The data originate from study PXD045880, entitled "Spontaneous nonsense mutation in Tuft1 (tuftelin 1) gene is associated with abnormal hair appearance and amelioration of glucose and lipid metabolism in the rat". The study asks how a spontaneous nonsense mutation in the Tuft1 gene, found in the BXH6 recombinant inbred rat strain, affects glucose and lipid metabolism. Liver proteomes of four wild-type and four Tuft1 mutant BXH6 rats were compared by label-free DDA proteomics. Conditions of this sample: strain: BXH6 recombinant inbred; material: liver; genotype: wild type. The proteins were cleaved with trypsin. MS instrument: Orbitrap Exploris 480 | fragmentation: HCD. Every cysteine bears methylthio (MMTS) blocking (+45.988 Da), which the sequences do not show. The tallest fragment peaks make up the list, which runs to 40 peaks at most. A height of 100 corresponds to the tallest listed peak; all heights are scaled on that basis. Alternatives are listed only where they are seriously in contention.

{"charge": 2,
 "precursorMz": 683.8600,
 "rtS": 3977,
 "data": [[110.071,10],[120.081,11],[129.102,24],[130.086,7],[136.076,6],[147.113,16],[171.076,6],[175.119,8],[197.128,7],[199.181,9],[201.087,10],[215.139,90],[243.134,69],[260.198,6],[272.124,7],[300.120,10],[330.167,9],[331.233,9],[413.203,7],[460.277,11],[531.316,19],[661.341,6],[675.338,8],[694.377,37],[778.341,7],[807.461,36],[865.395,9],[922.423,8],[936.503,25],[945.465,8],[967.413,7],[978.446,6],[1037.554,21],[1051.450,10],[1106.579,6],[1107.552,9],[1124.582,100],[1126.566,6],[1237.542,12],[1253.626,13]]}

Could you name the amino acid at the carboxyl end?
K (lysine).

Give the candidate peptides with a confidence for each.
LESTELYAEAIK
Assignment confidence: 0.99

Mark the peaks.
129.10 (y1-H2O), 130.09 (y1-NH3), 136.08 (imm(Y)), 147.11 (y1), 201.09 (AE internal), 215.14 (a2), 243.13 (b2), 260.20 (y2), 272.12 (AEA internal), 330.17 (b3), 331.23 (y3), 413.20 (b4-H2O), 460.28 (y4), 531.32 (y5), 694.38 (y6), 807.46 (y7), 936.50 (y8), 1037.55 (y9), 1106.58 (y10-H2O), 1107.55 (y10-NH3), 1124.58 (y10), 1253.63 (y11)